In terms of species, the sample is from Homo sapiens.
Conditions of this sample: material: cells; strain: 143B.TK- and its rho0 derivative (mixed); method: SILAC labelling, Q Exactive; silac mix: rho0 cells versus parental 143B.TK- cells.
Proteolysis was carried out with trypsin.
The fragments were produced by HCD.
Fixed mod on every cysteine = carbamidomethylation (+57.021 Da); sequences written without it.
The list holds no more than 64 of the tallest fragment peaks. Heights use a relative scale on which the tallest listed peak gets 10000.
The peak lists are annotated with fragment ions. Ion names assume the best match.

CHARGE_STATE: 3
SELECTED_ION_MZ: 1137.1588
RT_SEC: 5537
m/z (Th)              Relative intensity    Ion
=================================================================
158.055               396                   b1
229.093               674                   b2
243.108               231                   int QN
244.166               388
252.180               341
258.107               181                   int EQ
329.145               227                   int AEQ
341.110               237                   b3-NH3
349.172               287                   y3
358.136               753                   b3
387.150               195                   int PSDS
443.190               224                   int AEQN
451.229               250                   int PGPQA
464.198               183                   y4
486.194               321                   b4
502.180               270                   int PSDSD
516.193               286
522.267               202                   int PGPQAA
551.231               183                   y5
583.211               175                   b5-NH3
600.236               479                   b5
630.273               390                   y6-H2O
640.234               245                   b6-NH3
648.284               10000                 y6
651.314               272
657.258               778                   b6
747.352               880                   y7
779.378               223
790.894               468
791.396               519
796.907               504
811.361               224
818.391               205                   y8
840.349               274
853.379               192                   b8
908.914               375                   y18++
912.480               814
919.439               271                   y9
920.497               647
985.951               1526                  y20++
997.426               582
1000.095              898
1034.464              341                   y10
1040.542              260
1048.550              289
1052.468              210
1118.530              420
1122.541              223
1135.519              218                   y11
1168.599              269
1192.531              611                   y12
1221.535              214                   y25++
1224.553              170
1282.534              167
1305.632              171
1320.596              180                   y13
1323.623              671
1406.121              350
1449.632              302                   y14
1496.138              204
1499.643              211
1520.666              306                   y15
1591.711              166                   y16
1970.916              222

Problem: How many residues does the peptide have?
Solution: 34 residues.

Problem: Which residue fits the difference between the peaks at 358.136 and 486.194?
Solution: Spacing 128.058 -> glutamine (Q), residue mass 128.059.

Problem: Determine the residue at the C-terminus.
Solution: Lysine (K)

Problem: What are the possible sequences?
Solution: (+43.01)-NAEQNGPVDGQGDNPGPQAAEQGTDTAVPSDSDK 99%

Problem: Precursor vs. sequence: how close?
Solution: The calculated value is m/z 1137.1597, and the resulting error is -0.8 ppm.

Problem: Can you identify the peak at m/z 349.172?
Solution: Ion: y3. m/z: 349.172. Corresponds to the last 3 residues (SDK), charge 1+.